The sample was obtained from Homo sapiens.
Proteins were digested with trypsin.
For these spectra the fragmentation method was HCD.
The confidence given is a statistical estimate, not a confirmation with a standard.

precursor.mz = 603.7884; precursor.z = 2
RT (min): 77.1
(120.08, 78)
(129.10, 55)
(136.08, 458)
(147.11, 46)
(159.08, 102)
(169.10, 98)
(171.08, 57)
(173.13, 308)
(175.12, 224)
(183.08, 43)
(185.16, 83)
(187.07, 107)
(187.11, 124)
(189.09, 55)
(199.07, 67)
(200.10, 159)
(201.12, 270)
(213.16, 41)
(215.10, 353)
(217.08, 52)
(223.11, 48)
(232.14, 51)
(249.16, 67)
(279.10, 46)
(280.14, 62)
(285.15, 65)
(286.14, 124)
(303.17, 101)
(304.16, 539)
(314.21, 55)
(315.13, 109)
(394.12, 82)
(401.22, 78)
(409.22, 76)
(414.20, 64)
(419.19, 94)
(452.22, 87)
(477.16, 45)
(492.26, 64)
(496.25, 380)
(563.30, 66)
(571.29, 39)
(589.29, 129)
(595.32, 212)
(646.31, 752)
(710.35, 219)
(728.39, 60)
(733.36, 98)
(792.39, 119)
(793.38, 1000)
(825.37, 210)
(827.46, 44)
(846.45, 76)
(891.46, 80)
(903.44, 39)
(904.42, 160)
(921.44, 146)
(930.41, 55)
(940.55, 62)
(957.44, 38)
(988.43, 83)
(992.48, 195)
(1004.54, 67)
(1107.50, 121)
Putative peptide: VDAQFGGIDQ[+0.9840]R
Probability: 99%
Could also be: -
Mods: deamidation on Q10; Theoretical neutral mass: 1205.5677 Da; Precursor mass error: -4.5 ppm; Cleavages seen: 9 of 10; Organism: Homo sapiens; Observed mass: 1205.562 Da; Order not fixed by the main ion series: G7-I8
Fragment matches: 120.08 [F immonium] | 159.08 [internal DA-CO] | 175.12 [y1] | 187.07 [internal DA] | 187.11 [a2] | 200.10 [internal AQ] | 215.10 [b2] | 286.14 [b3] | 304.16 [y2] | 315.13 [internal DAQ] | 414.20 [b4] | 419.19 [y3] | 452.22 [y8-H2O^2] | 571.29 [y5-H2O] | 589.29 [y5] | 646.31 [y6] | 793.38 [y7] | 904.42 [y8-NH3] | 921.44 [y8] | 992.48 [y9] | 1107.50 [y10]